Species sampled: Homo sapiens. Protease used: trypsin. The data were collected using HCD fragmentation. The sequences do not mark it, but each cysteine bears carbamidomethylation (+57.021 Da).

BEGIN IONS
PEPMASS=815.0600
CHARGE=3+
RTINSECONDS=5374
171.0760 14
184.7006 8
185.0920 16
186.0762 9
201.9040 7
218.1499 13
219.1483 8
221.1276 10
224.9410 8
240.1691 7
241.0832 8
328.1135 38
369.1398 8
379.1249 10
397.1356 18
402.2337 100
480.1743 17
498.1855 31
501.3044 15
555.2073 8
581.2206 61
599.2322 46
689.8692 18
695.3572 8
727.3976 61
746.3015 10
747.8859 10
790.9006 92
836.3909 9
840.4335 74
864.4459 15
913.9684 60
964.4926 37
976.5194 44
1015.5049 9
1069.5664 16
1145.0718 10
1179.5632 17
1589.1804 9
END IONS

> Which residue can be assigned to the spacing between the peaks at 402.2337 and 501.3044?
With a residue mass of 99.0684, valine (V) matches the gap of 99.0707.

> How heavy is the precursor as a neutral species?
Neutral mass: 2442.158 Da; formula: (m/z − 1.00728) × 3.

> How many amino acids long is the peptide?
23 residues long.

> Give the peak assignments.
| m/z | ion |
|---|---|
| 218.15 | y2 +AK |
| 402.23 | y4 +PS |
| 501.30 | y5 +V |
| 727.40 | y7 +PE |
| 689.87 | y13²⁺ |
| 790.90 | y15²⁺ +SD |
| 840.43 | y16²⁺ +V |
| 913.97 | y17²⁺ +F |
| 964.49 | y18²⁺ +T |
| 241.08 | b2 +(-17.03)-QE |
| 328.11 | b3 +S |
| 397.14 | b4-H2O |
| 498.19 | b5-H2O |
| 599.23 | b6-H2O |
| 746.30 | b7-H2O |
| 185.09 | int PS |

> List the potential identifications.
(-17.03)-QESSTTFVSDGSLEKHPEVPSAK, 99%

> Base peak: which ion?
m/z 402.2337 is labelled y4, which refers to the last 4 residues (PSAK), charge 1+.

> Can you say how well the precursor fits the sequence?
We calculate m/z 815.0590, so the error is +1.3 ppm.

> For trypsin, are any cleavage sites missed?
1: after K15.